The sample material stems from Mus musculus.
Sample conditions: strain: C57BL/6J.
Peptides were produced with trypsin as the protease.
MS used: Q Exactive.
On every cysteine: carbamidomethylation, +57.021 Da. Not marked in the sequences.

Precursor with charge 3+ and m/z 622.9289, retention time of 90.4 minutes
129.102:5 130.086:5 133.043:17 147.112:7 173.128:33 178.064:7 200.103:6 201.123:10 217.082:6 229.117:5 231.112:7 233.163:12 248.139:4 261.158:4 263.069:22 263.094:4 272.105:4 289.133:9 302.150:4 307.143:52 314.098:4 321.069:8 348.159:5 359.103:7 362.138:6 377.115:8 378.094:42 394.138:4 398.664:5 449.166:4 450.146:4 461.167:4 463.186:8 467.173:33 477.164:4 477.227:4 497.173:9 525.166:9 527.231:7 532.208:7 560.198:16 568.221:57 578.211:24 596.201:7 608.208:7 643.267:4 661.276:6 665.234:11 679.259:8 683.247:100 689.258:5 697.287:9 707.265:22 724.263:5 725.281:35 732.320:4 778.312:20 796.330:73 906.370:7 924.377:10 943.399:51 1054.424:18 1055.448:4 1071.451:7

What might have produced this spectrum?
TVM(+15.99)DDFAQFLDTCCK
Confidence: 99%

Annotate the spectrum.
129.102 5 y1-H2O
130.086 5 y1-NH3
133.043 17 imm C(cam)
147.112 7 y1
173.128 33 a2
178.064 7 ?
200.103 6 internal AQ
201.123 10 b2
217.082 6 internal DT
229.117 5 internal LD
231.112 7 ?
233.163 12 internal FL-CO
248.139 4 ?
261.158 4 internal FL
263.069 22 internal M(+15.99)D
263.094 4 ?
272.105 4 ?
289.133 9 y2-H2O
302.150 4 ?
307.143 52 y2
314.098 4 ?
321.069 8 internal CC
348.159 5 b3
359.103 7 internal DTC-H2O
362.138 6 internal VM(+15.99)D
377.115 8 internal DTC
378.094 42 internal M(+15.99)DD
394.138 4 ?
398.664 5 y6^2+
449.166 4 y3-H2O
450.146 4 y3-NH3
461.167 4 ?
463.186 8 b4
467.173 33 y3
477.164 4 internal VM(+15.99)DD
477.227 4 ?
497.173 9 ?
525.166 9 internal M(+15.99)DDF
527.231 7 y8-H2O^2+
532.208 7 ?
560.198 16 b5-H2O
568.221 57 y4
578.211 24 b5
596.201 7 ?
608.208 7 ?
643.267 4 ?
661.276 6 ?
665.234 11 y5-H2O
679.259 8 ?
683.247 100 y5
689.258 5 ?
697.287 9 a6
707.265 22 b6-H2O
724.263 5 ?
725.281 35 b6
732.320 4 b7-CH4SO
778.312 20 b7-H2O
796.330 73 ?
906.370 7 b8-H2O
924.377 10 b8
943.399 51 y7
1054.424 18 b9-NH3
1055.448 4 ?
1071.451 7 b9

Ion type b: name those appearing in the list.
b2, b3, b4, b5, b6, b8 and b9.